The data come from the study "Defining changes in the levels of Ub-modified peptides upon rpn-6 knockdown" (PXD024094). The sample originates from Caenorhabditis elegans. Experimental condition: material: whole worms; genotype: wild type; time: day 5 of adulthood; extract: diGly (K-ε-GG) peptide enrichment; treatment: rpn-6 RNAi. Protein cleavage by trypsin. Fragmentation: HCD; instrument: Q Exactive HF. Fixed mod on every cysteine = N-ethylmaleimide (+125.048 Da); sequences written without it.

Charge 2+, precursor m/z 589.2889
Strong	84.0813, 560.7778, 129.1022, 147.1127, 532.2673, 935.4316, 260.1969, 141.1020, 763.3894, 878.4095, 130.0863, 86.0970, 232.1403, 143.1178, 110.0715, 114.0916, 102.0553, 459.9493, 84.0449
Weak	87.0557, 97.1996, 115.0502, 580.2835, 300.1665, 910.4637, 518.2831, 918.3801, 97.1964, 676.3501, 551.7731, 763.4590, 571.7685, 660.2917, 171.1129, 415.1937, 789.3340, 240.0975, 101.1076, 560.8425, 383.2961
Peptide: K(gg)GDSSAEELK
Reliability: 99%
Elemental formula: C47H80N14O21; Mass error: +0.9 ppm
Interpreted peaks: [(147.11, "y1"), (260.20, "y2"), (518.28, "y4"), (676.35, "y6"), (763.39, "y7"), (878.41, "y8"), (935.43, "y9"), (300.17, "b2"), (415.19, "b3"), (660.29, "b6"), (789.33, "b7"), (918.38, "b8"), (129.10, "y1-H2O"), (130.09, "y1-NH3"), (580.28, "prec-H2O(2+)"), (84.04, "imm. E-H2O"), (84.08, "imm. K-NH3"), (86.10, "imm. L/I"), (101.11, "imm. K"), (102.06, "imm. E")]